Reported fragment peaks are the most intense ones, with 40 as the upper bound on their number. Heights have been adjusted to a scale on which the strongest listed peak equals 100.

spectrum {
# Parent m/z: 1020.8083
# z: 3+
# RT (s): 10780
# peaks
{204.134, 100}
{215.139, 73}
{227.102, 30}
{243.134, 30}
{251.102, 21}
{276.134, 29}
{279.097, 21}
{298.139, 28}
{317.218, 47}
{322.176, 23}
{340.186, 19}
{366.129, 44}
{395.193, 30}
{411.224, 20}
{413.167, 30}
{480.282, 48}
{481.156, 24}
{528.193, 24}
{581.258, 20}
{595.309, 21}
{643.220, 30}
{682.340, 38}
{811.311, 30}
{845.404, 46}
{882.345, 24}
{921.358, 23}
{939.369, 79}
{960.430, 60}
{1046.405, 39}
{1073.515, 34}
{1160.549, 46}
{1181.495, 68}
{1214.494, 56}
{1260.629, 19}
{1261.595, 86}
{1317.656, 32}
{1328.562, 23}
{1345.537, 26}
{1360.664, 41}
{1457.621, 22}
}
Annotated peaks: 204.13 (y2 +GK), 317.22 (y3 +I), 480.28 (y4 +Y), 595.31 (y5 +D), 682.34 (y6 +S), 845.40 (y7 +Y), 960.43 (y8 +D), 1073.52 (y9 +L), 1160.55 (y10 +S), 1261.60 (y11 +T), 1360.66 (y12 +V), 243.13 (b2 +EI), 340.19 (b3 +P), 411.22 (b4 +A), 1181.50 (b12), 1328.56 (b13 +F), 322.18 (b3-H2O), 215.14 (a2), 227.10 (internal PE), 251.10 (internal YS), 276.13 (internal FQ), 279.10 (internal DY), 298.14 (internal APE), 366.13 (internal DYS), 395.19 (internal PAPE), 413.17 (internal PEAD), 481.16 (internal DYSD), 528.19 (internal PEADD), 581.26 (internal PAPEAD), 643.22 (internal PEADDD)
Top candidate: EIPAPEADDDAGFQMLVTSLDYSDYIGK
Confidence: firm, 99%
PTMs: none
Theoretical neutral mass: 3059.3958 Da
Explained intensity: 77%
Source protein: Large ribosomal subunit assembly factor BipA (typA, Q8KCJ5)
Protein positions: 195-222

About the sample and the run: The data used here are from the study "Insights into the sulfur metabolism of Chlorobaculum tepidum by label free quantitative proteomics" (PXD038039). The origin of the sample is Chlorobaculum tepidum TLS. Recorded for this sample: material: whole cell lysate; time: 20 hours post incubation. Proteolysis was carried out with trypsin. Acquired with HCD fragmentation.